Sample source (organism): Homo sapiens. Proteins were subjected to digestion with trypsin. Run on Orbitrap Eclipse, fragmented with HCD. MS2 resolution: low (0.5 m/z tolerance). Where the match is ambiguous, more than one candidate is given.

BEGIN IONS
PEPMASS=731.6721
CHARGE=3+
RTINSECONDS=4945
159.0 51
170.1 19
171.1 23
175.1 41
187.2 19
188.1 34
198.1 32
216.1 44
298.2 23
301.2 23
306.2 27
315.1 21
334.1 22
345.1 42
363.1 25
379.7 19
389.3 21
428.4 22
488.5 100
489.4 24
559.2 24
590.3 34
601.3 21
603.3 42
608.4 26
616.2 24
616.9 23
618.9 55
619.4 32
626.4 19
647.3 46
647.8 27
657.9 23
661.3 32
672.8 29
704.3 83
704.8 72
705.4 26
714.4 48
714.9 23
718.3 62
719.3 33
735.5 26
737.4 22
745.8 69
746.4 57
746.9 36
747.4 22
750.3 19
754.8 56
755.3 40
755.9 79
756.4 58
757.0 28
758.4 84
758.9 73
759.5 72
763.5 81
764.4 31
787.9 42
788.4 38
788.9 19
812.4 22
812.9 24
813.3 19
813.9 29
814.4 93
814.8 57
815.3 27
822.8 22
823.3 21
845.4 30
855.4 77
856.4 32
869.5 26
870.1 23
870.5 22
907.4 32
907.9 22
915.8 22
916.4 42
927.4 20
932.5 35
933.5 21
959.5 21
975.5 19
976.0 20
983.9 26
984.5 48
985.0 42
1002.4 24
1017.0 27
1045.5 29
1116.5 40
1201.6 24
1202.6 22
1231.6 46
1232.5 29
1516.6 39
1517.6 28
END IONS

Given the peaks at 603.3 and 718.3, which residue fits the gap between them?
Difference 115.0, in line with aspartate (D) (residue mass 115.0).

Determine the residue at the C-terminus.
R (arginine).

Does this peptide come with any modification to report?
No.

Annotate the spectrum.
y1 175.1 | y3 389.3 | y5 603.3 | y6 718.3 | y7 855.4 | y7(2+) 428.4 | y8 1002.4 | y9 1116.5 | y9(2+) 559.2 | y10 1231.6 | y10(2+) 616.2 | y11(2+) 672.8 | y13 1516.6 | y13(2+) 758.9 | y14(2+) 822.8 | y15(2+) 916.4 | b2 216.1 | b3 363.1 | y14-H2O(2+) 813.9 | b2-H2O 198.1 | b3-H2O 345.1 | a2 188.1 | W immonium 159.0 | y6 iso1 719.3 | y7 iso1 856.4 | y10 iso1 1232.5 | y13 iso1 1517.6

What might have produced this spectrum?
{"NTFWQGDIDNFHDDVTLR": 0.99}

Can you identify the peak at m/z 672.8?
The annotation at m/z 672.8 is y11(2+), which stands for the last 11 residues (IDNFHDDVTLR), charge 2+.

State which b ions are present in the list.
b2 and b3.

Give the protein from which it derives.
NACHT, LRR and PYD domains-containing protein 7 (NLRP7, Q8WX94), residues 136 to 153.

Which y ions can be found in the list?
y1, y3, y5, y6, y7, y8, y9, y10, y11, y13, y14 and y15.